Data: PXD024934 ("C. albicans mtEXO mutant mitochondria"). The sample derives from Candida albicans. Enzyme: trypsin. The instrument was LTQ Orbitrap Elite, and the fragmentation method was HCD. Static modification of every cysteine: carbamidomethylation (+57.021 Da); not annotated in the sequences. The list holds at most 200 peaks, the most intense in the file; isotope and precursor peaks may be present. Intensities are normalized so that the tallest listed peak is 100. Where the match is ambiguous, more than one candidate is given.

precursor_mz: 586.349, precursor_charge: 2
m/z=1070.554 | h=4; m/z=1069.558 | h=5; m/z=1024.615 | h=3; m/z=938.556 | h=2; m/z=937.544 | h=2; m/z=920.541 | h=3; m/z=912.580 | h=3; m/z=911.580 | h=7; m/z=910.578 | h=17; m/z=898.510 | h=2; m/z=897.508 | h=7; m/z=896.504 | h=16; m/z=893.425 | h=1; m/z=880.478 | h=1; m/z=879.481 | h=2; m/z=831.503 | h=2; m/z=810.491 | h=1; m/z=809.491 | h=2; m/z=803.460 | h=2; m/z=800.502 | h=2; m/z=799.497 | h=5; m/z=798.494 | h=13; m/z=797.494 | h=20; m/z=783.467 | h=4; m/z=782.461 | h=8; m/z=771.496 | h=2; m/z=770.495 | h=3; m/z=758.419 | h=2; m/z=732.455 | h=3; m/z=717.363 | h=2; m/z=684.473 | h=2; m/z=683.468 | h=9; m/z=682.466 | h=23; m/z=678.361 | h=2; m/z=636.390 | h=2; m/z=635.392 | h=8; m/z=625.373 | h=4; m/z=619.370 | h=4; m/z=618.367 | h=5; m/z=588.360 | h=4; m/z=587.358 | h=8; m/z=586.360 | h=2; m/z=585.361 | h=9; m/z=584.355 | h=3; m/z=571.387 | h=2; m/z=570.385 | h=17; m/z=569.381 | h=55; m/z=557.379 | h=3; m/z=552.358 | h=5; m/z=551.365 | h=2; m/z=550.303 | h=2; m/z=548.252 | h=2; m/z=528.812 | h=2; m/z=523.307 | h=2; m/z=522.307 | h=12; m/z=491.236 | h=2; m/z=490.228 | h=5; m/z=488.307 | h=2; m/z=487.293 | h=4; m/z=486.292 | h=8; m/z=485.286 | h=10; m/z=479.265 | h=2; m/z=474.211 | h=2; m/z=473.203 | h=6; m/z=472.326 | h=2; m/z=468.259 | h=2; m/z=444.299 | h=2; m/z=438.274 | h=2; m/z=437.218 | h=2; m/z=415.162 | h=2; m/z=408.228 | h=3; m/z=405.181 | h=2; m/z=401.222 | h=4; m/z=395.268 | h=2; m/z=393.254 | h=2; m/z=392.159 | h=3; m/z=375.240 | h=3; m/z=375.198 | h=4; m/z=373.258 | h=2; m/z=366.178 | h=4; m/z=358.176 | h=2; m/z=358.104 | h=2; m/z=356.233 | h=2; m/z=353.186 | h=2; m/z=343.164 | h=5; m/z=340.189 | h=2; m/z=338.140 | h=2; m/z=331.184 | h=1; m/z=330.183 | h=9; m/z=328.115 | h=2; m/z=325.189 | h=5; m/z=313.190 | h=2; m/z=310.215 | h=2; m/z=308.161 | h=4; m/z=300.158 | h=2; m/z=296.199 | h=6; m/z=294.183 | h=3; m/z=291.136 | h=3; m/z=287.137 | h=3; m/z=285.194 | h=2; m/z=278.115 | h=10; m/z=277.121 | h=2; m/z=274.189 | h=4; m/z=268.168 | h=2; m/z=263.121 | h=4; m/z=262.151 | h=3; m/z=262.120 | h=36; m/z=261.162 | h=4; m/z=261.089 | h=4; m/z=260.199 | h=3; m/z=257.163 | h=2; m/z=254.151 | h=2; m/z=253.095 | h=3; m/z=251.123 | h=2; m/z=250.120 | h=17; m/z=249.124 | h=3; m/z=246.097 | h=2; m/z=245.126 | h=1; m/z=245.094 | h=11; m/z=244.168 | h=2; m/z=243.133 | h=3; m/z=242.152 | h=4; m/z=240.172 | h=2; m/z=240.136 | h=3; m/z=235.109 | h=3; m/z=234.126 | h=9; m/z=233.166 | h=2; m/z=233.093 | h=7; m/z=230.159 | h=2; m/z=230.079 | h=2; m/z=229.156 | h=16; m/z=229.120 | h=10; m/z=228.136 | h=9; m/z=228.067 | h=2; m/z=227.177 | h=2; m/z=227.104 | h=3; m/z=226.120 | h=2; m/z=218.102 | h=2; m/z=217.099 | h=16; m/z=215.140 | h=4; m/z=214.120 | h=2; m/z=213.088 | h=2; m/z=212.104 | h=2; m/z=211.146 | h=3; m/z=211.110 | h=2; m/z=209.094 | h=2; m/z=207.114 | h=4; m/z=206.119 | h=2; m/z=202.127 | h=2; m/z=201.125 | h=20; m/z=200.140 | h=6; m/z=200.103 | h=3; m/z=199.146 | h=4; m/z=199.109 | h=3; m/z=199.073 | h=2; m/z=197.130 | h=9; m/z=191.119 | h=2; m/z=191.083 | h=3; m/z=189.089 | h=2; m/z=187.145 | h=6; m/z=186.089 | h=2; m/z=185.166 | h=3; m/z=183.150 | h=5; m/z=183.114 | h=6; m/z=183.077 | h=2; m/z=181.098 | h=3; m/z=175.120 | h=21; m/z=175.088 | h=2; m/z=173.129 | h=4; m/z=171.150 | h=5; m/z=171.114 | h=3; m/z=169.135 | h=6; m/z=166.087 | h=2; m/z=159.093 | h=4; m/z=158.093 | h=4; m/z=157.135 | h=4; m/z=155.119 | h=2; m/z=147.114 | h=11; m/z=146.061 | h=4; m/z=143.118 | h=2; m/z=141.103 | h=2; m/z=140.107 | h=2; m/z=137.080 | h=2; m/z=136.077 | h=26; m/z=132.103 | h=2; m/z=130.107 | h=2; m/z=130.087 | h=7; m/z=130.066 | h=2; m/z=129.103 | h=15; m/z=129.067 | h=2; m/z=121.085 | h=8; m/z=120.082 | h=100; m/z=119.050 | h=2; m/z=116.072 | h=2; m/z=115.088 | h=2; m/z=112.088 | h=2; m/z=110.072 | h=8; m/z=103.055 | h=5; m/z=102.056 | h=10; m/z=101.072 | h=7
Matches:
1) FNLDIPVVVR (0.99)
Mods: none
Share of listed intensity explained: 47%
Bonds covered: 9 of 9
Taxon: Candida albicans
Termini: one end was not made by the enzyme
Order not shown by the fragments: none
Marked peaks: 112.09 (imm R-17), 120.08 (imm F), 121.09 (imm F isotope), 158.09 (y1-17), 169.14 (internal PV-28), 171.15 (internal VV-28), 175.12 (y1), 183.15 (internal IP-28), 197.13 (internal PV), 199.15 (internal VV), 200.14 (internal NL-28), 201.13 (internal LD-28), 202.13 (internal LD-28 isotope), 211.15 (internal IP), 228.14 (internal NL), 229.12 (internal LD), 234.13 (a2), 245.09 (b2-17), 246.10 (b2-17 isotope), 257.16 (y2-17), 262.12 (b2), 263.12 (b2 isotope), 274.19 (y2), 285.19 (y5(2+)), 296.20 (internal PVV), 310.22 (internal IPV), 343.16 (internal NLD), 356.23 (y3-17), 358.18 (b3-17), 373.26 (y3), 395.27 (internal PVVV), 472.33 (y4), 473.20 (b4-17), 490.23 (b4), 491.24 (b4 isotope), 552.36 (y5-17), 569.38 (y5), 570.39 (y5 isotope), 571.39 (y5 2nd isotope), 682.47 (y6), 683.47 (y6 isotope), 684.47 (y6 2nd isotope), 797.49 (y7), 798.49 (y7 isotope), 799.50 (y7 2nd isotope), 800.50 (y7 3rd isotope), 910.58 (y8), 911.58 (y8 isotope), 912.58 (y8 2nd isotope), 1024.62 (y9)